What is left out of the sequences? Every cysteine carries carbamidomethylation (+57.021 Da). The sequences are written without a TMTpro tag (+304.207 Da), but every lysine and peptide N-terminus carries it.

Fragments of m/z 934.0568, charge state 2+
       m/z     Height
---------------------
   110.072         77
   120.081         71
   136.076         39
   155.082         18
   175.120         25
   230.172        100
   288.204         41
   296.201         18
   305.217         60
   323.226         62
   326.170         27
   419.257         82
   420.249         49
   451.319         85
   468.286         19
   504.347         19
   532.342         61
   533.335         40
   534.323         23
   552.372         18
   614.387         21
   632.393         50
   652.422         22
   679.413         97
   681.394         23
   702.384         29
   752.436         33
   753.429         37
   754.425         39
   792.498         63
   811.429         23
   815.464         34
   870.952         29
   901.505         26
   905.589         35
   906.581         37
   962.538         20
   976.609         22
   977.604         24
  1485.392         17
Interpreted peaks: y1 451.319, y2 614.387, y5 962.538, b1 419.257, b2 532.342, b3 679.413, b4 792.498, b5 905.589, b6 976.609, a2 504.347, imm. F 120.081, imm. Y 136.076, cleaved tag 305.217, b6 13C 977.604
Peptide: NLFILAYNYK
Assignment confidence: 99%
Formula: C78[13C]14H141N15[15N]4O21; Error: +4.8 ppm; Protein match: Fatty acid CoA ligase Acsl3 (Acsl3, Q9CZW4); Location: 407-416; Observed mass: 1866.099 Da

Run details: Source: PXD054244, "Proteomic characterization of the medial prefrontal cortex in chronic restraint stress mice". The specimen is from Mus musculus. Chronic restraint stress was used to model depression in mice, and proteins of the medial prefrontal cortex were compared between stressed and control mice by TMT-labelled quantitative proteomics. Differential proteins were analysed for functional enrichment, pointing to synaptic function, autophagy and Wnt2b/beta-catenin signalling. The proteins were cleaved with trypsin. What were the spectra measured on? Orbitrap Fusion Lumos.